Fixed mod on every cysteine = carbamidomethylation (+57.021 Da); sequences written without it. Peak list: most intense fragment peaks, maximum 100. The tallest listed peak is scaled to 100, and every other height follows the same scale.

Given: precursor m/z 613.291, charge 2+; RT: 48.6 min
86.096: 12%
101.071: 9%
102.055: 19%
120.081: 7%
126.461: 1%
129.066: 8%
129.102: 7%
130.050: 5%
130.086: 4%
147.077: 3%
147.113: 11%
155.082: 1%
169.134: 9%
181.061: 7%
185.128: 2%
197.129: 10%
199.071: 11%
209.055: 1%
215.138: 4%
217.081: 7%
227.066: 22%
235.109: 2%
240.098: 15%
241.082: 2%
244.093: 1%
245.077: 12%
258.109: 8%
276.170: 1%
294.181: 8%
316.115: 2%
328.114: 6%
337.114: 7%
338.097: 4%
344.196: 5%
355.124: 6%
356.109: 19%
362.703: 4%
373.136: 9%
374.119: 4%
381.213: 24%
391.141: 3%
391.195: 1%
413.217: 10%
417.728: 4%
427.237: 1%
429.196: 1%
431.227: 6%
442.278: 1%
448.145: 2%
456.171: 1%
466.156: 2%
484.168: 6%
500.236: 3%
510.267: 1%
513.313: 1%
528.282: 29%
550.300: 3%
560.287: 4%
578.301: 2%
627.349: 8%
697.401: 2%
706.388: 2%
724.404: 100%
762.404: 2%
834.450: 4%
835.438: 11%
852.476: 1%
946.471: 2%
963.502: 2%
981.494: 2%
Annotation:
147.113,y1
294.181,y2
381.213,y3
528.282,y4
627.349,y5
724.404,y6
362.703,y6^2+
981.494,y8
245.077,b2
374.119,b3
129.102,y1-H2O
130.086,y1-NH3
276.170,y2-H2O
510.267,y4-H2O
706.388,y6-H2O
834.450,y7-H2O
835.438,y7-NH3
417.728,y7-H2O^2+
963.502,y8-H2O
227.066,b2-H2O
356.109,b3-H2O
484.168,b4-H2O
102.055,a1
217.081,a2
169.134,int PV-CO
197.129,int PV
235.109,int FS
240.098,int EQ-H2O
258.109,int EQ
344.196,int PVF
355.124,int DEQ-H2O
373.136,int DEQ
431.227,int PVFS
101.071,immonium Q
120.081,immonium F
Shortlist:
- EDEQPVFSFK (prob. 99%)
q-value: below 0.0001
From protein: Threonine dehydratase (SMACR_07383, A0A8S8ZL54)
Protein positions: 155-164
Organism: Sordaria macrospora
Order not fixed by the main ion series: E1-D2

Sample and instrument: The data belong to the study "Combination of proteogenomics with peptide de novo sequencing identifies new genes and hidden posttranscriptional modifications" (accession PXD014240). Taxon: Sordaria macrospora. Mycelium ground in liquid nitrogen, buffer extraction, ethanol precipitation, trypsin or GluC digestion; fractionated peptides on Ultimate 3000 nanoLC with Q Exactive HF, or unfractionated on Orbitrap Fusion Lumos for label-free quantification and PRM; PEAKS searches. Conditions of this sample: strain: R19027 (wild type); genotype: wild type; genome: PRJNA391581; material: mycelium; time: 7 days; medium: BMM liquid medium; method: trypsin digestion, pH 8. Digestion protease: trypsin.